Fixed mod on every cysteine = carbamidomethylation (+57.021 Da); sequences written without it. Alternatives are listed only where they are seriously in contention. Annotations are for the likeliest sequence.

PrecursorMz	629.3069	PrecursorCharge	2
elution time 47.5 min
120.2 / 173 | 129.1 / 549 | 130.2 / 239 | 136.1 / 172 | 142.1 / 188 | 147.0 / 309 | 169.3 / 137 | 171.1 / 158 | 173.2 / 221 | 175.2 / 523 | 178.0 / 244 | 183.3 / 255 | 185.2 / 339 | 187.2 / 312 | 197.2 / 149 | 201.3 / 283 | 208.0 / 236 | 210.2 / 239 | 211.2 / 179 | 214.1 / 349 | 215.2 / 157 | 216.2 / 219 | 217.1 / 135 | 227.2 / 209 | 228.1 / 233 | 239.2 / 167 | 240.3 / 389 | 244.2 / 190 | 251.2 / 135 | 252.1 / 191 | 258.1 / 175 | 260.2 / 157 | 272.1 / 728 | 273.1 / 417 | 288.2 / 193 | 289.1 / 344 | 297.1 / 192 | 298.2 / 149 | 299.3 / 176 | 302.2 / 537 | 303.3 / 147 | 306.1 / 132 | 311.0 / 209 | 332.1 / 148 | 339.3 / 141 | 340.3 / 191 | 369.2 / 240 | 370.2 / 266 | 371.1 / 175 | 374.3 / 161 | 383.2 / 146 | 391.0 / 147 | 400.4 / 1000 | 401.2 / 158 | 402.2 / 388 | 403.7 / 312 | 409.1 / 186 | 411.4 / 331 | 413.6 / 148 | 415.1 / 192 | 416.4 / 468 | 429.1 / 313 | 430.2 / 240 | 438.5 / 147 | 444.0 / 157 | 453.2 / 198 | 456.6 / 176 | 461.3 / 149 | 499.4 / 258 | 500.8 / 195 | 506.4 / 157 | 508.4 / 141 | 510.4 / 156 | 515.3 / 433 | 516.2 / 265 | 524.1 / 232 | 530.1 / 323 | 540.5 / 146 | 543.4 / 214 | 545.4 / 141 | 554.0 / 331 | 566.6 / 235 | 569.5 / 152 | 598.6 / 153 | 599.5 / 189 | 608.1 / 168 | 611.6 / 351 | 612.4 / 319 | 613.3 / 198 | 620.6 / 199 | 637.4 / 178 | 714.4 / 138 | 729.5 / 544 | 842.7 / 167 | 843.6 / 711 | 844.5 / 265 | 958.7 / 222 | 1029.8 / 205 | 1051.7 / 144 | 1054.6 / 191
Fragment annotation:
m/z 175.2: y1
m/z 303.3: y2
m/z 400.4: y3
m/z 515.3: y4
m/z 729.5: y6
m/z 843.6: y7
m/z 187.2: b2
m/z 302.2: b3
m/z 1054.6: y9-NH3
m/z 620.6: prec-H2O(2+)
m/z 844.5: y7+i
Interpretation: GEDLNTLDPQR
Probability: 99%
Precursor mass error: -0.4 ppm | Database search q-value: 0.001 | Residues whose order the peaks leave open: G1-E2, T6-L7

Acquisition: Derived from Deinococcus radiodurans R1 = ATCC 13939 = DSM 20539. Cleaved with trypsin. Peptide fragmentation: HCD. Fragment masses are of low resolution, good to about 0.5 m/z.